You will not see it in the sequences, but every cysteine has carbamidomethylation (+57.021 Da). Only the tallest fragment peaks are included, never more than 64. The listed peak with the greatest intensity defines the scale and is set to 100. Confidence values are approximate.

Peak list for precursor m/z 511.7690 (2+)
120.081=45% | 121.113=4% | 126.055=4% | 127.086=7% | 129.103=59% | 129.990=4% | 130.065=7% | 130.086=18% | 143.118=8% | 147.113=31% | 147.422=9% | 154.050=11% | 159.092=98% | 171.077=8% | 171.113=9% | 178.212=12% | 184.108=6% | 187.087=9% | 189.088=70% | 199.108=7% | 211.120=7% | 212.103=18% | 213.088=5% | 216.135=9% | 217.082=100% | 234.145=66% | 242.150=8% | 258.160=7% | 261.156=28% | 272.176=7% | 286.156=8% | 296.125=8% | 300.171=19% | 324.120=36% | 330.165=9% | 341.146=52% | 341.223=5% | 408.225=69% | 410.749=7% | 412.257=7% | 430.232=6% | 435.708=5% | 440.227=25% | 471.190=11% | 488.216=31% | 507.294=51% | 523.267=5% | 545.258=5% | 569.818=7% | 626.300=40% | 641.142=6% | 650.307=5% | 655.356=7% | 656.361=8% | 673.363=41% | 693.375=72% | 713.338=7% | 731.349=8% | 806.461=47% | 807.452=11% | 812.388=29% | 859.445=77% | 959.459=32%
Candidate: SELWVFNK (very high)
Modifications: none; Precursor error: +0.2 ppm; Explained intensity: 51%; Bonds covered: 6 of 7; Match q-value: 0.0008
Matched peaks: 120.081 -> imm F, 129.103 -> y1-H2O, 130.086 -> y1-NH3, 147.113 -> y1, 159.092 -> imm W, 189.088 -> a2, 217.082 -> b2, 258.160 -> int WV-CO, 261.156 -> y2, 272.176 -> int LW-CO, 286.156 -> int WV, 300.171 -> int LW, 330.165 -> b3, 408.225 -> y3, 507.294 -> y4, 693.375 -> y5, 806.461 -> y6

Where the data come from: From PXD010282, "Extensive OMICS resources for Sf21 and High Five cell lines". The study covers Spodoptera frugiperda and Trichoplusia ni. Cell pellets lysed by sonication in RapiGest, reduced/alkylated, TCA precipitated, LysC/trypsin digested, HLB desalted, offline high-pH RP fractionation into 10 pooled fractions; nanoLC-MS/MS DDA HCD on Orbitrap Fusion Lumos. Experimental condition: strain: High Five; material: cells; extract: tryptic peptides, high pH reversed-phase prefractionated; method: MaxQuant Andromeda peak list, HCD FTMS. Enzyme: trypsin. Fragments with a clear isotope pattern were recalculated as singly charged ions.